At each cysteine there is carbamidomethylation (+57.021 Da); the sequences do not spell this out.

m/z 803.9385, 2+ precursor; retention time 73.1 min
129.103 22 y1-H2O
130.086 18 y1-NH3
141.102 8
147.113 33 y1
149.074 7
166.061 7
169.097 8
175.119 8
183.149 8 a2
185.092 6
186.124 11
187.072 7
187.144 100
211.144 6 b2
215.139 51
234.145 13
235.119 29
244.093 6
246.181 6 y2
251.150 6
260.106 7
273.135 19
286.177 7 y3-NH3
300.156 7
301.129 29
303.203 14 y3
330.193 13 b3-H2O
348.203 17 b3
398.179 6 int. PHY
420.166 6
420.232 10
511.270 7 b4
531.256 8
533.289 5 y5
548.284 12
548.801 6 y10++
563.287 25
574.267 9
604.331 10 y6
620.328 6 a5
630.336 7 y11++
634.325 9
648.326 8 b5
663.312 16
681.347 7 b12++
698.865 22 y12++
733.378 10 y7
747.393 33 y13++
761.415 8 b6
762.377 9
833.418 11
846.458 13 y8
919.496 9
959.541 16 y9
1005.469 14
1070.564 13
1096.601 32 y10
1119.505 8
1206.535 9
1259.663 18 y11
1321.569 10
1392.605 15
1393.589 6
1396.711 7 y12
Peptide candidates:
1) IPHYHLIEATEGVK: 99%
Calculated monoisotopic mass: 1605.8515 Da
Bond coverage: 12 of 13
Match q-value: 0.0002
Protein: Omega-3 fatty acid desaturase fat-1 (fat-1, Q9NEQ0)
Protein's organism: Caenorhabditis elegans

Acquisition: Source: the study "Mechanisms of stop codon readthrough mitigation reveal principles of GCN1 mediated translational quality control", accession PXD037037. Organisms in this study: Caenorhabditis elegans and Homo sapiens. The study examines how metazoan cells clear proteins made by stop codon readthrough into the 3′UTR, involving the BAG6 chaperone complex and the ribosome collision sensor GCN1. Proteomics covers affinity pull-downs (GFP-Trap interactome and mRNA pull-down of a YFP reporter) from C. elegans and samples from human HEK293 cells. Proteolytic enzyme: trypsin. Instrument and fragmentation method: Q Exactive HF, HCD.